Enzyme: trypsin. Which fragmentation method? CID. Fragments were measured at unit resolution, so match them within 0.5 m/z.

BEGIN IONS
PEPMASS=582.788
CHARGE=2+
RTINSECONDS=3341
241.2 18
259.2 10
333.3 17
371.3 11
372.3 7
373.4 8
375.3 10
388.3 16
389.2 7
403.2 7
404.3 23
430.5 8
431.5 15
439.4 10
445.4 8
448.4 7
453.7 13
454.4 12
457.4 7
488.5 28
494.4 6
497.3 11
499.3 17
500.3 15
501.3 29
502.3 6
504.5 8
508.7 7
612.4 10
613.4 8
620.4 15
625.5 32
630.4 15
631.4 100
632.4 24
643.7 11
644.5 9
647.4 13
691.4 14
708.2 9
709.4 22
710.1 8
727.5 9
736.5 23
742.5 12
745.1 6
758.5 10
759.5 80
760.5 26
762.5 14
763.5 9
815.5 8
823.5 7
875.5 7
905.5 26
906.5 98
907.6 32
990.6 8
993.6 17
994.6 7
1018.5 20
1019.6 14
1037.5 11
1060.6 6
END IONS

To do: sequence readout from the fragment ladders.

The uncharged mass of the precursor at m/z 582.788 (2+) is 1163.561 Da.

Stepping through the y ions from the C-terminus, beginning from water plus a proton (19.018):
y? 333.3: +314.3 = possibly K/Q + W (order not shown)
y? 404.3: +71.0 = A
y? 631.4: +227.1 = possibly A + R, or K/Q + V, or L/I + N (order not shown)
y? 759.5: +128.1 = K/Q
y? 906.5: +147.0 = F
y? 993.6: +87.1 = S
Last y ion to whole peptide (MH+): 171.0 = possibly G + N (order not shown)

b series from the N-terminal end, starting value H+ (1.007):
b? 259.2: +258.2 = perhaps E + E
b? 647.4: +388.2 = an open gap
b? 1018.5: +371.1 = an open gap
What is left from the last b ion to MH+ less water: 128.1 = K/Q

Across the two ladders, b 647.4 to the complement of y 631.4: 113.2 = L/I
Across the two ladders, b 647.4 to the complement of y 404.3: 113.9 = N
Across the two ladders, b 1018.5 to the complement of y 333.3: 186.2 = possibly W, or A + D, or E + G, or S + V (order not shown)

Together the steps give {171.0}SF(K/Q)LNA{186.2}(K/Q), with each open stretch written as its mass. L = Leu or Ile.

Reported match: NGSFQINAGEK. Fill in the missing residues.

Gap 171.0 -> NG (171.064)
Gap 186.2 -> GE (186.064)
Its calculated mass is 1163.557 Da, and the precursor gives 1163.561.

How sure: very high, 99%
Identified fragments:
  241.2 b3-H2O+
  259.2 b3+
  333.3 y3+
  388.3 b4-H2O+
  404.3 y4+
  497.3 y9++
  501.3 y5-NH3+
  502.3 y5-NH3+ 13C
  630.4 b6-NH3+
  631.4 y6+
  632.4 y6+ 13C
  647.4 b6+
  742.5 y7-NH3+
  759.5 y7+
  760.5 y7+ 13C
  815.5 b8-NH3+
  906.5 y8+
  907.6 y8+ 13C
  990.6 a10+
  993.6 y9+
  994.6 y9+ 13C
  1018.5 b10+
  1019.6 b10+ 13C